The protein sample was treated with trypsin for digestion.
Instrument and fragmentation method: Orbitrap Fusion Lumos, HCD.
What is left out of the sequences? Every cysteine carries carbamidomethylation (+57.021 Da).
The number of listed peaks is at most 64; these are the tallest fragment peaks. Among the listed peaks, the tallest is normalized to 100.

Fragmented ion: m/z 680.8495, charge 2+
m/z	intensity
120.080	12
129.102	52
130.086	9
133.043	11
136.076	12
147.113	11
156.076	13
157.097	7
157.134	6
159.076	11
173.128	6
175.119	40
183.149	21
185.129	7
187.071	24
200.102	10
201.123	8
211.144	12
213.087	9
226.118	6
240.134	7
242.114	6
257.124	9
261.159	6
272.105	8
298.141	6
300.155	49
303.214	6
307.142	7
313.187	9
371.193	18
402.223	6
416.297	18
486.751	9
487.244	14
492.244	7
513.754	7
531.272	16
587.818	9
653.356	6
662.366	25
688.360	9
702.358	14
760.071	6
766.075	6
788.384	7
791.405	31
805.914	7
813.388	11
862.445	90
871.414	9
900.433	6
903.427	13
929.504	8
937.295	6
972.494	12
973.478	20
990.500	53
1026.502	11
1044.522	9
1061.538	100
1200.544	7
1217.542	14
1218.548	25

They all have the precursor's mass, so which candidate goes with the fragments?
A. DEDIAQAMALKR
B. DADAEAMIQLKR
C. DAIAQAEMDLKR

The answer is C, DAIAQAEMDLKR. b and y ions matched in the spectrum: 3 for A, 5 for B and 13 for C.

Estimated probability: 0.99
Ion assignments: y1 +R 175.119 | y2 +K 303.214 | y3 +L 416.297 | y5 +MD 662.366 | y6 +E 791.405 | y7 +A 862.445 | y8 +Q 990.500 | y9 +A 1061.538 | y9^2 531.272 | y10^2 +I 587.818 | b2 +DA 187.071 | b3 +I 300.155 | b4 +A 371.193 | y8-H2O 972.494 | y8-NH3 973.478 | y8-H2O^2 486.751 | y8-NH3^2 487.244 | y9-NH3 1044.522 | a2 159.076 | internal AI-CO 157.134 | internal AI 185.129 | internal AQ 200.102 | internal IAQ 313.187